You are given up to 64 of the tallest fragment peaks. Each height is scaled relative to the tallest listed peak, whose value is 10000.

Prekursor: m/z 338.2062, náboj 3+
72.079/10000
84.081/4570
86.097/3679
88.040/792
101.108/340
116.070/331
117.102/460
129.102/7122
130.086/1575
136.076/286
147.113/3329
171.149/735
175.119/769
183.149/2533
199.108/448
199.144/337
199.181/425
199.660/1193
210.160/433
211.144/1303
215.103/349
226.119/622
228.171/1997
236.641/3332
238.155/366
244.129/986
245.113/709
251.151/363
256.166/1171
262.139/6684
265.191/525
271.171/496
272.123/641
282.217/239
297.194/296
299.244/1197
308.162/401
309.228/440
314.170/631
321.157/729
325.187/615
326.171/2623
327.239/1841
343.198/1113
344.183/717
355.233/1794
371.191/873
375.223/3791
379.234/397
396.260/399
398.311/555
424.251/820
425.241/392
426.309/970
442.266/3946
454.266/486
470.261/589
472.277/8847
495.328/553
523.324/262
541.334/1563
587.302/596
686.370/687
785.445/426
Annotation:
y1	147.113
y2	262.139
y3	375.223
y4	472.277
y4^2+	236.641
y5	587.302
y6	686.370
y7	785.445
b2	228.171
b3	327.239
b4	426.309
b5	541.334
b5^2+	271.171
y1-18	129.102
y1-17	130.086
y2-18	244.129
y2-17	245.113
y4-18	454.266
b2-18	210.160
b2-17	211.144
b3-18	309.228
b5-18	523.324
b8-17^2+	425.241
a3	299.244
a4	398.311
VV-28 internal	171.149
VV internal	199.144
VD internal	215.103
VVD internal	314.170
DPL internal	326.171
KVVD internal	442.266
Imm-V	72.079
Imm-K-17	84.081
Imm-L/I	86.097
Imm-D	88.040
Imm-K	101.108
Peptide call: VKVVDPLDK (99%)
Modified residues: none; Calculated mass: 1011.5964 Da; Precursor mass error: +0.3 ppm; Matched intensity: 80%; Source protein: Uncharacterized protein (SMACR_01296, A0A8S8ZXU3); Residues: 473-481; Organism: Sordaria macrospora; Neutral mass: 1011.597 Da

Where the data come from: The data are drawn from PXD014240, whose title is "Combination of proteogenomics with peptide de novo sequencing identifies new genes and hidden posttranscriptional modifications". The biological source of the sample is Sordaria macrospora. Sample details: strain: R19027 (wild type); genotype: wild type; genome: PRJNA391581; material: mycelium; time: 7 days; medium: BMM liquid medium; method: trypsin digestion, pH 8. Protease for the digest: trypsin.